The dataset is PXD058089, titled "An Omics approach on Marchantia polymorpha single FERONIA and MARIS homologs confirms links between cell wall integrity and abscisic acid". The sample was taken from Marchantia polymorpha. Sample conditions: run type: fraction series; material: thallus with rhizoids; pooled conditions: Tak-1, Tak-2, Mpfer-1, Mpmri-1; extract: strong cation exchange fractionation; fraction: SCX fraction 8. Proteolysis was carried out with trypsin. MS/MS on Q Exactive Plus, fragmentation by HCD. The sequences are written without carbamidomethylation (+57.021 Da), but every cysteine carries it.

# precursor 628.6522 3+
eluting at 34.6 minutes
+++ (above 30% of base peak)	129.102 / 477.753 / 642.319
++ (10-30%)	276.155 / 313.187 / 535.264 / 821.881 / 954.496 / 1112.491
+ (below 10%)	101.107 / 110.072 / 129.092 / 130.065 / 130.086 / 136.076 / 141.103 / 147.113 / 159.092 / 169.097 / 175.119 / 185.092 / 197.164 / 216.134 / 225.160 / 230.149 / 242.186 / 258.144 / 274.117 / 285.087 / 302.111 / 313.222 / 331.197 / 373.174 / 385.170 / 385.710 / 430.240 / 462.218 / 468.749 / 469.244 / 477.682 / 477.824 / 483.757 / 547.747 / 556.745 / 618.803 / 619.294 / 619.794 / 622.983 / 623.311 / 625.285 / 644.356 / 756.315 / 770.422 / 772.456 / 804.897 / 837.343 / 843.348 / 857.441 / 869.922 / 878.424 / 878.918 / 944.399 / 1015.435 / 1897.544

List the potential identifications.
{"KLAETTKPATSMYADEK": 0.99}

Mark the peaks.
a1 at 101.11 | y1-H2O at 129.10 | y1-NH3 at 130.09 | imm Y at 136.08 | y1 at 147.11 | b2-NH3 at 225.16 | b2 at 242.19 | y2-H2O at 258.14 | y2 at 276.16 | internal TTK-H2O at 313.19 | b3 at 313.22 | internal TTK at 331.20 | y3-H2O at 373.17 | y4 at 462.22 | y10-H2O++ at 547.75 | y10++ at 556.75 | precursor-NH3+++ at 622.98 | y5 at 625.29 | b6 at 644.36 | y6 at 756.32 | b7 at 772.46 | b15++ at 804.90 | y15++ at 821.88 | y7 at 843.35 | y16-NH3++ at 869.92 | y16++ at 878.42 | y16++ isotope at 878.92 | y8 at 944.40 | y9 at 1015.44 | y10 at 1112.49
Probable co-eluting peptide: WDPSKPDGTPR [z=2] - y1 at 175.12 | b2 at 302.11 | y4 at 430.24 | y6 at 642.32 | y8 at 857.44 | y9 at 954.50